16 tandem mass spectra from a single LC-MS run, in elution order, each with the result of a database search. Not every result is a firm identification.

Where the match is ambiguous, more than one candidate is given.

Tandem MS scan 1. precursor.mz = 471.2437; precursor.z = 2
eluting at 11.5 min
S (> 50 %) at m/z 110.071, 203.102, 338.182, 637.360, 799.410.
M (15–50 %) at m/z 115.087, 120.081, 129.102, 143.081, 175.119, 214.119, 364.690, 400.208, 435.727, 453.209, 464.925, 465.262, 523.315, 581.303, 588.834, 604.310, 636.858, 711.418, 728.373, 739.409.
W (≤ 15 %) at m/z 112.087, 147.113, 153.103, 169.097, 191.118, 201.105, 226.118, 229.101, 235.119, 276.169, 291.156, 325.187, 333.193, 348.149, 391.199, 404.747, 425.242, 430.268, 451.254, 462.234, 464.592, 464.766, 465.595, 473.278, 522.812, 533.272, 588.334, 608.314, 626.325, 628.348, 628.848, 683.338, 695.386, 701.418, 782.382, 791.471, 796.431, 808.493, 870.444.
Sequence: AAAFKDYR (prob. 90%)
Theoretical neutral mass: 940.4767 Da
Matched intensity: 45%
Protein: Thioredoxin domain-containing protein (Amuc_1635, B2UM11)
Taxon: Akkermansia muciniphila
Neutral mass: 940.473 Da
Annotation:
175.12: y1
338.18: y2
453.21: y3
581.30: y4
291.16: y4++
728.37: y5
364.69: y5++
799.41: y6
400.21: y6++
870.44: y7
435.73: y7++
143.08: b2
214.12: b3
604.31: b6
782.38: y6-NH3
391.20: y6-H2O++
115.09: a2
276.17: int. FK
462.23: int. AFKD
112.09: Imm-R-NH3
120.08: Imm-F

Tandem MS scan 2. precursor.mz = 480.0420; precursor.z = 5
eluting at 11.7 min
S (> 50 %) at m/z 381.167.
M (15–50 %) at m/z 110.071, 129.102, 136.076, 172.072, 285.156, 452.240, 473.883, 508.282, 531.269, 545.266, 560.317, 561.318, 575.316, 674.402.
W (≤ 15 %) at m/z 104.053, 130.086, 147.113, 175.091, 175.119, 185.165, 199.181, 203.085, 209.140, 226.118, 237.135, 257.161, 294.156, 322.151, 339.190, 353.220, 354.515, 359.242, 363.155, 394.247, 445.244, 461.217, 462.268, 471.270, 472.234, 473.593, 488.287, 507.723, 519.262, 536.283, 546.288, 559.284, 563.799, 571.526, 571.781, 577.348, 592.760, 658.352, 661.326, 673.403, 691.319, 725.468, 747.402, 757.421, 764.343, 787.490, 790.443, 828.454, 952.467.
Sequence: LIRHMEDGHYEPQSKSELAR (prob. 90%)
Theoretical neutral mass: 2395.1703 Da
Matched intensity: 24%
Protein: Ribonuclease R (rnr, B2UQL2)
Taxon: Akkermansia muciniphila
Neutral mass: 2395.174 Da
Annotation:
175.12: y1
359.24: y3
488.29: y4
575.32: y5
790.44: y7
508.28: y9++
339.19: y9+++
952.47: b8
545.27: b9++
691.32: b11++
461.22: b11+++
563.80: y10-H2O++
199.18: a2
104.05: Imm-M
110.07: Imm-H
136.08: Imm-Y

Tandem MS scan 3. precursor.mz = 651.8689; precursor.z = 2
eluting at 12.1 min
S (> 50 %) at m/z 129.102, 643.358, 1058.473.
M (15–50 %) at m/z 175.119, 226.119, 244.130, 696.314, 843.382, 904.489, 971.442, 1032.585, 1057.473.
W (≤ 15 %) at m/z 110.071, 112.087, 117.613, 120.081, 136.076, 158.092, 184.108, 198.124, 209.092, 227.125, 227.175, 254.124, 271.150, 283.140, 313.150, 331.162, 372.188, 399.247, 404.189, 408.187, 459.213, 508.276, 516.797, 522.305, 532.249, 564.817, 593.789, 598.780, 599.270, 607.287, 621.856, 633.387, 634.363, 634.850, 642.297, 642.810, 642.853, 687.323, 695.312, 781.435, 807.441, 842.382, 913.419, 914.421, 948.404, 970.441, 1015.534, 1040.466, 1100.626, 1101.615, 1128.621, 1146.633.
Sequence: NRKPGVEYALR (prob. 99%)
Theoretical neutral mass: 1301.7204 Da
Matched intensity: 30%
Protein: beta-galactosidase (Amuc_0824, B2UQC2)
Taxon: Akkermansia muciniphila
Neutral mass: 1301.723 Da
Annotation:
175.12: y1
522.31: y4
807.44: y7
904.49: y8
1032.59: y9
516.80: y9++
271.15: b2
399.25: b3
781.44: b7
1015.53: b9
508.28: b9++
1128.62: b10
564.82: b10++
158.09: y1-NH3
254.12: b2-NH3
1100.63: a10
643.36: precursor-NH3++
112.09: Imm-R-NH3
136.08: Imm-Y
Another precursor seems to contribute: DKSGAFYQNDR, 2+, precursor 650.80. Ions: b2 244.13, b3 331.16, y3 404.19, y4 532.25, y5 695.31, y6 842.38, y7 913.42, y8 970.44, y9 1057.47

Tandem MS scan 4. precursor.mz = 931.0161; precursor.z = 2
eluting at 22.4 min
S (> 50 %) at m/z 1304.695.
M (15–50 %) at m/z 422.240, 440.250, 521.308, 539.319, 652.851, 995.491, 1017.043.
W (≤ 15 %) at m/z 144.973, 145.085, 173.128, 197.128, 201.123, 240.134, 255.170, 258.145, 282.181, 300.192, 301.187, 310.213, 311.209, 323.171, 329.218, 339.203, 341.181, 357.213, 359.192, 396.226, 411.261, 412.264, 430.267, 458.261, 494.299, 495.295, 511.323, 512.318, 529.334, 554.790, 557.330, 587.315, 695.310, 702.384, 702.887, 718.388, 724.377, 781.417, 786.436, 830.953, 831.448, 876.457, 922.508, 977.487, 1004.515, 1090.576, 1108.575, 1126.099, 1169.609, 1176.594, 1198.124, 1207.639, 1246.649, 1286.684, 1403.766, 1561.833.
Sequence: TVVGTVPVLPSSHGTQPGK (prob. 99%)
Theoretical neutral mass: 1860.0105 Da
Matched intensity: 72%
Protein: DUF4398 domain-containing protein (Amuc_1904, B2UNK2)
Taxon: Akkermansia muciniphila
Neutral mass: 1860.018 Da
Annotation:
301.19: y3
587.32: y6
724.38: y7
995.49: y10
1108.58: y11
554.79: y11++
1207.64: y12
1304.70: y13
652.85: y13++
1403.77: y14
702.38: y14++
1561.83: y16
781.42: y16++
830.95: y17++
201.12: b2
300.19: b3
357.21: b4
458.26: b5
557.33: b6
977.49: y10-H2O
1286.68: y13-H2O
282.18: b3-H2O
339.20: b4-H2O
440.25: b5-H2O
539.32: b6-H2O
173.13: a2
329.22: a4
430.27: a5
529.33: a6
922.51: precursor-NH3++
197.13: int. VP
240.13: int. VGT-H2O
258.15: int. VGT
310.21: int. PVL
494.30: int. PVLPS
702.89: y14++ 13C

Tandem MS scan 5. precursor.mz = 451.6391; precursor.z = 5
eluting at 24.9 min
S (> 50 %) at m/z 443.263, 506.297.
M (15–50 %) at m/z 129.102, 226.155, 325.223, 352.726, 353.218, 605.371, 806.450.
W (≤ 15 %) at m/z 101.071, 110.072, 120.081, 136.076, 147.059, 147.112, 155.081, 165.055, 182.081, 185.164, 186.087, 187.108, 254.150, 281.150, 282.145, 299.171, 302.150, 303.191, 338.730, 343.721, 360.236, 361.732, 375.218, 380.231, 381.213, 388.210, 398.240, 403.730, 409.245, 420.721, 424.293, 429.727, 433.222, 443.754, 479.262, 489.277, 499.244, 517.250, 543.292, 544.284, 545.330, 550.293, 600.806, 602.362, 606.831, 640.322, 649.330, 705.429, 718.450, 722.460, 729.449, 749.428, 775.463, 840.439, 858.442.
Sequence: EHIHILDVPDGERAFYSKK (prob. 45%); EHIHLLDVPDGERAFYSKK (prob. 45%)
Mass alone cannot separate the I and L versions.
Neutral mass: 2253.159 Da
Annotation for the first candidate:
147.11: y1
543.29: y9++
600.81: y10++
649.33: y11++
433.22: y11+++
517.25: b4
858.44: b7
429.73: b7++
479.26: b8++
129.10: y1-H2O
254.15: y4-H2O++
640.32: y11-H2O++
499.24: b4-H2O
840.44: b7-H2O
420.72: b7-H2O++
110.07: Imm-H
120.08: Imm-F
136.08: Imm-Y
Another precursor seems to contribute: QGLVPKVY, 2+, precursor 452.27. Ions: y1 182.08, b2 186.09, y2 281.15, b3 299.17, b4 398.24, y3 409.25, y4 506.30, y6 718.45, b7 722.46

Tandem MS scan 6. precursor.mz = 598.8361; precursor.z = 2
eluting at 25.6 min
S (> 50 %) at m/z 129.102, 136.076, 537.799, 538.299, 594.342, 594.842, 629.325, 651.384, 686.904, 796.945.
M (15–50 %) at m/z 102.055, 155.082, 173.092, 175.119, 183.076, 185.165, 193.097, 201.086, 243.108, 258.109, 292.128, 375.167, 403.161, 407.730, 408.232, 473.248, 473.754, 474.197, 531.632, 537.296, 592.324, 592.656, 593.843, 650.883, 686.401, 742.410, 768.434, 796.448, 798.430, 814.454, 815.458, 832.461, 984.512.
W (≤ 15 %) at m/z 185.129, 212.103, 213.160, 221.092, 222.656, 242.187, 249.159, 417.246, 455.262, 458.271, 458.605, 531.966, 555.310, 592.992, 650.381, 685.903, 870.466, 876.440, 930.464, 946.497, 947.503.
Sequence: IVNQLPDELR (prob. 90%)
Theoretical neutral mass: 1195.6561 Da
Matched intensity: 15%
Protein: mannose-1-phosphate guanylyltransferase (Amuc_1192, B2URD2)
Taxon: Akkermansia muciniphila
Neutral mass: 1195.658 Da
Annotation:
175.12: y1
417.25: y3
629.33: y5
742.41: y6
870.47: y7
984.51: y8
213.16: b2
455.26: b4
185.17: a2
102.06: Imm-E

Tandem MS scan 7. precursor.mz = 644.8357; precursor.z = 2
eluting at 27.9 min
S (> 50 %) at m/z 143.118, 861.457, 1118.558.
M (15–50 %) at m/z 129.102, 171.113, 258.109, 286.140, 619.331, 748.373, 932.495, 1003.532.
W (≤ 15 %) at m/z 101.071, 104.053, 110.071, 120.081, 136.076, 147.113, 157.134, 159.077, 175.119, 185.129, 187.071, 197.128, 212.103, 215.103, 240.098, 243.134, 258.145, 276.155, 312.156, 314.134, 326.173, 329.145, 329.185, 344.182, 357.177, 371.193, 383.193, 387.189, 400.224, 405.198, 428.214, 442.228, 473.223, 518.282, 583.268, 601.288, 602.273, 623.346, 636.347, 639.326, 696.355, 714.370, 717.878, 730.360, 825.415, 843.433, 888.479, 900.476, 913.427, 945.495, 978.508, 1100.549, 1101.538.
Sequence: AVDAALETLEEK (prob. 99%)
Theoretical neutral mass: 1287.6558 Da
Matched intensity: 81%
Protein: Chromosome partition protein Smc (Amuc_0706, B2UQ08)
Taxon: Akkermansia muciniphila
Neutral mass: 1287.657 Da
Annotation:
147.11: y1
276.16: y2
405.20: y3
518.28: y4
619.33: y5
748.37: y6
861.46: y7
932.50: y8
1003.53: y9
1118.56: y10
171.11: b2
286.14: b3
357.18: b4
428.21: b5
129.10: y1-H2O
387.19: y3-H2O
730.36: y6-H2O
1100.55: y10-H2O
1101.54: y10-NH3
143.12: a2
258.15: a3
329.19: a4
157.13: int. AL-CO
159.08: int. DA-CO
185.13: int. AL
187.07: int. DA
215.10: int. VD
243.13: int. LE
258.11: int. DAA
326.17: int. LET-H2O
344.18: int. LET
371.19: int. DAAL
473.22: int. ETLE

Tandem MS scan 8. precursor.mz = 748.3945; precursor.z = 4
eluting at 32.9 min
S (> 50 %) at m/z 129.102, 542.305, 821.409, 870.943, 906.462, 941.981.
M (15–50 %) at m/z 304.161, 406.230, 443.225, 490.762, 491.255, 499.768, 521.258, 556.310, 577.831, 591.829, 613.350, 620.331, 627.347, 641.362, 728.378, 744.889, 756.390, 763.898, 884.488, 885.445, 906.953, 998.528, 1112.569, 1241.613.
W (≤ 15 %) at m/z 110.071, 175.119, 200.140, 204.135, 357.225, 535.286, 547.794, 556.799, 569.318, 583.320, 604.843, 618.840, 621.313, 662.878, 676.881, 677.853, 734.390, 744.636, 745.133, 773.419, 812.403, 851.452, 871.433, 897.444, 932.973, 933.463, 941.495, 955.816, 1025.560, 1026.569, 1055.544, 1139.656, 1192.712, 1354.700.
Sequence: KEFKNPSLDMVETDEEAVVKDLKPTK (prob. 60%)
Neutral mass: 2989.549 Da
Annotation:
851.45: y15++
129.10: y1-H2O
Another precursor seems to contribute: KGQEVVDKNIAAVDATLENLHQVDTTGK, 4+, precursor 749.15. Ions: y2 204.14, y4 406.23, b4 443.23, y5 521.26, b6 641.36, b7 756.39, b8 884.49, y8 885.45, b9 998.53, y10 1112.57, y11 1241.61, y12 1354.70

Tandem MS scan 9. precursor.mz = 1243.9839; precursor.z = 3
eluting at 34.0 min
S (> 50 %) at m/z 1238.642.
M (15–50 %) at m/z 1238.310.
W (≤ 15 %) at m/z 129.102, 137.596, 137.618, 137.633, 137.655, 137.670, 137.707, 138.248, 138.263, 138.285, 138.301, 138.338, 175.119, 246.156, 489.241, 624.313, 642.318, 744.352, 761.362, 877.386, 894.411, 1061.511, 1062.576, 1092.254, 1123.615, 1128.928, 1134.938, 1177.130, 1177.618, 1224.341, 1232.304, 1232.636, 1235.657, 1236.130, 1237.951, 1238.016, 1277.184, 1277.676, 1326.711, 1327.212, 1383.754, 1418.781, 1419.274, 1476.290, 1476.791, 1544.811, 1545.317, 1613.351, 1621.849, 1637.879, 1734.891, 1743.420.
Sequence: QAEQGKHDAIVAETEQLVVNNAALRQLKADQDAR (prob. 90%)
Theoretical neutral mass: 3728.9194 Da
Matched intensity: 76%
Protein: Uncharacterized protein (Amuc_1229, B2URG9)
Taxon: Akkermansia muciniphila
Neutral mass: 3728.930 Da
Annotation:
175.12: y1
246.16: y2
489.24: y4
1177.13: y21++
1277.18: y23++
1326.71: y24++
1418.78: y26++
1476.29: y27++
1544.81: y28++
642.32: b6
894.41: b8
1177.62: b11
1232.64: y22-H2O++
624.31: b6-H2O
761.36: b7-H2O
877.39: b8-NH3
1061.51: b10-NH3
1238.31: precursor-NH3+++
1238.64: precursor-NH3+++ 13C
1277.68: y23++ 13C
1327.21: y24++ 13C
1419.27: y26++ 13C
1476.79: y27++ 13C

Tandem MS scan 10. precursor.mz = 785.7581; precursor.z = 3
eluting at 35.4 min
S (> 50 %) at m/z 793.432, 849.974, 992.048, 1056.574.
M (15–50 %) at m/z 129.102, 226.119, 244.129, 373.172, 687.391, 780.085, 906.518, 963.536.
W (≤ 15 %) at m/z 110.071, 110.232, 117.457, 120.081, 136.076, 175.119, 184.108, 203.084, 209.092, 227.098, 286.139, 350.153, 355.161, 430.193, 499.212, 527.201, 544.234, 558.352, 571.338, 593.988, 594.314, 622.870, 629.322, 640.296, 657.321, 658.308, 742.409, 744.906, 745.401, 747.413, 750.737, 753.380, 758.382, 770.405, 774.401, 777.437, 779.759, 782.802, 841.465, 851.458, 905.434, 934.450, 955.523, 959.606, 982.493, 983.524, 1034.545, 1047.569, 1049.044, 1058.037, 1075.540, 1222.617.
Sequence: DKEGNLLPDEERTTVLGSLLR (prob. 99%)
Theoretical neutral mass: 2354.2442 Da
Matched intensity: 75%
Protein: Sugar transferase (Amuc_2080, B2UPB8)
Taxon: Akkermansia muciniphila
Neutral mass: 2354.252 Da
Annotation:
175.12: y1
558.35: y10++
622.87: y11++
687.39: y12++
744.91: y13++
793.43: y14++
849.97: y15++
906.52: y16++
963.54: y17++
992.05: y18++
1056.57: y19++
747.41: y20+++
244.13: b2
373.17: b3
430.19: b4
544.23: b5
657.32: b6
770.41: b7
982.49: b9
841.47: y15-NH3++
1047.57: y19-H2O++
226.12: b2-H2O
355.16: b3-H2O
640.30: b6-NH3
753.38: b7-NH3
629.32: a6
742.41: a7
779.76: precursor-H2O+++
780.09: precursor-NH3+++
745.40: y13++ 13C

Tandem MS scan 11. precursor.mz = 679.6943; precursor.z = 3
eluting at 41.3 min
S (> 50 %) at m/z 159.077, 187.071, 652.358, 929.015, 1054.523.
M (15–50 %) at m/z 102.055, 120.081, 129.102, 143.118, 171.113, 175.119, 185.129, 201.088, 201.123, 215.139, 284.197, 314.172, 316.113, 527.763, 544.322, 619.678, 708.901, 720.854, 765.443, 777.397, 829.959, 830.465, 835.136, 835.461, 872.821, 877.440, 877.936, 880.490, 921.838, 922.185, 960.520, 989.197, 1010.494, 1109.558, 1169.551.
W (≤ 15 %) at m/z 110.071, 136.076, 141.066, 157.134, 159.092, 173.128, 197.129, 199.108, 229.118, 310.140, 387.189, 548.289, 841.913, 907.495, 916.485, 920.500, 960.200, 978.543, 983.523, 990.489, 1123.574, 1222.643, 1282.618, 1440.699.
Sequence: GLIAEISALDPEDKYGFAK (prob. 90%)
Theoretical neutral mass: 2036.0466 Da
Matched intensity: 30%
Protein: Thioredoxin domain (Amuc_1841, B2UN47)
Taxon: Akkermansia muciniphila
Neutral mass: 2036.061 Da
Annotation:
1054.52: y9
527.76: y9++
1169.55: y10
1282.62: y11
1440.70: y13
720.85: y13++
777.40: y14++
841.91: y15++
877.44: y16++
171.11: b2
284.20: b3
129.10: y1-H2O
201.12: y2-NH3
143.12: a2
314.17: int. IAE
387.19: int. SALD
102.06: Imm-E
120.08: Imm-F
136.08: Imm-Y
877.94: y16++ 13C

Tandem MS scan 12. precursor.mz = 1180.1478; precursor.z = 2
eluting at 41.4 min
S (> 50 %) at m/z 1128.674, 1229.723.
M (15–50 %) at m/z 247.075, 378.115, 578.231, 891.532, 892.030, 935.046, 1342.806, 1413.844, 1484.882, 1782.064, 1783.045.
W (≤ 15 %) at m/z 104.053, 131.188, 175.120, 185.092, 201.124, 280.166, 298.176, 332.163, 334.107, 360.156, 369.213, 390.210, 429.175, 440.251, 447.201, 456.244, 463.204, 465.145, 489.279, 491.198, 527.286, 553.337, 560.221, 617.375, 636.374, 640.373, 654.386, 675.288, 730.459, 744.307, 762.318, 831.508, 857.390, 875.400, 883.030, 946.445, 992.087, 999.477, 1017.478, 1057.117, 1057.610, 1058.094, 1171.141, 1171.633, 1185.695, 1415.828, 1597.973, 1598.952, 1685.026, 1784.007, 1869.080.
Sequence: MDMISPSIAALTPSLTLKVTNR (prob. 99%)
Theoretical neutral mass: 2358.2651 Da
Matched intensity: 85%
Protein: Aminotransferase (Amuc_1589, B2ULM2)
Taxon: Akkermansia muciniphila
Neutral mass: 2358.281 Da
Annotation:
175.12: y1
390.21: y3
489.28: y4
617.38: y5
730.46: y6
831.51: y7
1128.67: y10
1229.72: y11
1342.81: y12
1413.84: y13
1484.88: y14
1597.97: y15
1782.06: y17
891.53: y17++
1869.08: y18
935.05: y18++
1057.12: y20++
247.08: b2
378.12: b3
491.20: b4
578.23: b5
675.29: b6
762.32: b7
875.40: b8
946.45: b9
1017.48: b10
560.22: b5-H2O
744.31: b7-H2O
857.39: b8-H2O
999.48: b10-H2O
463.20: a4
1171.14: precursor-H2O++
1171.63: precursor-NH3++
185.09: int. SP
201.12: int. IS
280.17: int. ISP-H2O
298.18: int. ISP
332.16: int. MIS
369.21: int. PSIA
440.25: int. PSIAA
553.34: int. PSIAAL
104.05: Imm-M
892.03: y17++ 13C
1057.61: y20++ 13C

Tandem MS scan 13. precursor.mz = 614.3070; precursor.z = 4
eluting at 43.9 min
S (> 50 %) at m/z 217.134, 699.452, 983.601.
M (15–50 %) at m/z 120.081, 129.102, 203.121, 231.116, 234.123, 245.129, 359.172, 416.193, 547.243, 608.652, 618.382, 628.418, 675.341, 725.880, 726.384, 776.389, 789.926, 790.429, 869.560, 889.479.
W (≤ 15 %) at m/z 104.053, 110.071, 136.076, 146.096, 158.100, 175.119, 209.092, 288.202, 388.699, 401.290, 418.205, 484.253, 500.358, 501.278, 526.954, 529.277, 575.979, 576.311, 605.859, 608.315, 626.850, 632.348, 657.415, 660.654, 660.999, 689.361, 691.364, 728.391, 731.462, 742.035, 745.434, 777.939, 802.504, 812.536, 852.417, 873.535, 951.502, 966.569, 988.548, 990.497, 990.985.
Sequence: MVLMFSDHPDIFEFINTKNR (prob. 90%)
Theoretical neutral mass: 2453.1872 Da
Matched intensity: 14%
Protein: Vitamin B12-dependent ribonucleotide reductase (Amuc_1970, B2UNR7)
Taxon: Akkermansia muciniphila
Neutral mass: 2453.199 Da
Annotation:
175.12: y1
632.35: y5
745.43: y6
990.50: y16++
660.65: y16+++
742.04: y18+++
231.12: b2
501.28: y4-NH3
203.12: a2
104.05: Imm-M
110.07: Imm-H
120.08: Imm-F
Another precursor seems to contribute: NFKAEVYVLTKEEGGR, 3+, precursor 613.99. Ions: y4 418.21, y6 675.34, b6 689.36, y7 776.39, y8 889.48, y9 988.55

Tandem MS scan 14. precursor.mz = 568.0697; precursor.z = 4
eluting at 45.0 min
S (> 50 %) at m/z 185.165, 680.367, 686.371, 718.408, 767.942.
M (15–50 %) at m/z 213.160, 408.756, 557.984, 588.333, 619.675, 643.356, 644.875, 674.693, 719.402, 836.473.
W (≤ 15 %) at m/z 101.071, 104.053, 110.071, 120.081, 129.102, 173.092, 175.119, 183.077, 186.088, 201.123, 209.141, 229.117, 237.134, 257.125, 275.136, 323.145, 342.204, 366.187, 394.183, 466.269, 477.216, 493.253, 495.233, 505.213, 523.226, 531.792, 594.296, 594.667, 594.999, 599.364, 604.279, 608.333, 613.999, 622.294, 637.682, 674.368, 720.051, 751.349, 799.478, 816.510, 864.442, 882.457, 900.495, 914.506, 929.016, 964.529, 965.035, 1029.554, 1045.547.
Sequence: LVEAGQHVFLLMDSITRLAR (prob. 99%)
Theoretical neutral mass: 2268.2413 Da
Matched intensity: 72%
Protein: Transcription termination factor Rho (rho, B2UQ10)
Taxon: Akkermansia muciniphila
Neutral mass: 2268.250 Da
Annotation:
175.12: y1
816.51: y7
408.76: y7++
466.27: y8++
531.79: y9++
588.33: y10++
644.88: y11++
718.41: y12++
767.94: y13++
836.47: y14++
557.98: y14+++
900.50: y15++
929.02: y16++
619.68: y16+++
964.53: y17++
643.36: y17+++
686.37: y18+++
213.16: b2
342.20: b3
637.68: b17+++
599.36: y5-NH3
799.48: y7-NH3
914.51: y8-NH3
1045.55: y9-NH3
185.17: a2
186.09: int. GQ
201.12: int. SI
209.14: int. HV-CO
229.12: int. VE
237.13: int. HV
257.13: int. AGQ
323.15: int. GQH
394.18: int. AGQH
101.07: Imm-Q
104.05: Imm-M
110.07: Imm-H
120.08: Imm-F
965.04: y17++ 13C

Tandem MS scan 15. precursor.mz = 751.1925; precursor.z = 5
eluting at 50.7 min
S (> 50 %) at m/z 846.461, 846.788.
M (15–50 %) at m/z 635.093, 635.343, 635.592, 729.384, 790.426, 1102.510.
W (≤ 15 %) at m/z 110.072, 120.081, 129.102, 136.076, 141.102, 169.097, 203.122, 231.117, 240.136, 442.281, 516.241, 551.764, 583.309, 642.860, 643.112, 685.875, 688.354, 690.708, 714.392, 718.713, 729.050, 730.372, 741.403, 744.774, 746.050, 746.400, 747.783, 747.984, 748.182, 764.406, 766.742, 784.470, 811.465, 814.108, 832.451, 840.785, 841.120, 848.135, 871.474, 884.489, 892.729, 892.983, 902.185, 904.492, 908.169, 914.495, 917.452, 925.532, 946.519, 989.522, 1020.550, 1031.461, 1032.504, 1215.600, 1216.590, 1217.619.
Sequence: NAFLHFWDALPAALDSSLEEIEREGRPKKQQR (prob. 90%)
Theoretical neutral mass: 3750.9230 Da
Matched intensity: 56%
Protein: Ribonuclease G (Amuc_0541, B2UP09)
Taxon: Akkermansia muciniphila
Neutral mass: 3750.926 Da
Annotation:
784.47: y6
690.71: y17+++
729.05: y18+++
766.74: y19+++
790.43: y20+++
814.11: y21+++
846.46: y22+++
583.31: b5
730.37: b6
1031.46: b8
516.24: b8++
1102.51: b9
551.76: b9++
1215.60: b10
747.78: precursor-NH3^5
240.14: int. PAA
110.07: Imm-H
120.08: Imm-F
729.38: y18+++ 13C
747.98: precursor-NH3^5 13C
748.18: precursor-NH3^5 13C2
846.79: y22+++ 13C

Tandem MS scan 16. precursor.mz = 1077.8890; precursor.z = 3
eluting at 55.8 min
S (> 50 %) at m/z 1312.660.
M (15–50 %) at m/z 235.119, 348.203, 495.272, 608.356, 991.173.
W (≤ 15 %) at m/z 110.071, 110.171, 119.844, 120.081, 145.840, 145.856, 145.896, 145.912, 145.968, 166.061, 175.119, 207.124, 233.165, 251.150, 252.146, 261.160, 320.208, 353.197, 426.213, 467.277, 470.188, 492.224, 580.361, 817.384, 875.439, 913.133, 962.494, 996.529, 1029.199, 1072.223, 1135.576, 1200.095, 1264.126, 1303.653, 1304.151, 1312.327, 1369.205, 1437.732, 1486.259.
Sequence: FLPHIPQEDYPAGALAAAFFIASGVRGMER (prob. 90%)
Theoretical neutral mass: 3230.6335 Da
Matched intensity: 89%
Protein: Tryptophanase (Amuc_1995, B2UP35)
Taxon: Akkermansia muciniphila
Neutral mass: 3230.645 Da
Annotation:
175.12: y1
492.22: y4
996.53: y20++
1200.10: y23++
1264.13: y24++
1312.66: y25++
1369.21: y26++
1437.73: y27++
1486.26: y28++
991.17: y28+++
261.16: b2
495.27: b4
608.36: b5
1135.58: b21++
1303.65: y25-H2O++
233.17: a2
467.28: a4
580.36: a5
207.12: int. PH-CO
235.12: int. PH
251.15: int. HI
348.20: int. LPH
470.19: int. PQED
110.07: Imm-H
120.08: Imm-F
1304.15: y25-H2O++ 13C

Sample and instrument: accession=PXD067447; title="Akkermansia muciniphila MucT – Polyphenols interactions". Source organism: Akkermansia muciniphila ATCC BAA-835. Enzyme: trypsin. How were the spectra acquired? On Orbitrap Exploris 480, using HCD.